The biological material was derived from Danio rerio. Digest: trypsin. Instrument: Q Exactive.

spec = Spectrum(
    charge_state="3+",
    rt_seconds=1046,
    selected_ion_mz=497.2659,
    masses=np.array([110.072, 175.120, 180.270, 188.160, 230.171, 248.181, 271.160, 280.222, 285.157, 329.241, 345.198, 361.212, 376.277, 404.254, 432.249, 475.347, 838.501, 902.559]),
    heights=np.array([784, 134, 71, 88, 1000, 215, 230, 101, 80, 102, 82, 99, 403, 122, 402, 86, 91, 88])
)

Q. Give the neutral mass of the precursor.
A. That works out to 1488.776 Da: (m/z − 1.00728) × 3.

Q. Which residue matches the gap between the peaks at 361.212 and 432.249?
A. Between the peaks lies a gap of 71.037, matching alanine (A), for which the residue mass is 71.037.

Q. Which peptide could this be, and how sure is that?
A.
  [TMT6plex]-MAHAMDEVK[TMT6plex] (almost certain)

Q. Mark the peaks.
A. 110.07: imm(H) | 230.17: whole tag | 285.16: b3^2 | 361.21: b1 | 376.28: y1 | 404.25: a2 | 432.25: b2 | 475.35: y2

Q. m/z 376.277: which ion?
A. The peak at m/z 376.277 comes from y1, that is, the last residue (K), charge 1+.

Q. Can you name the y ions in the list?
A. y1 and y2.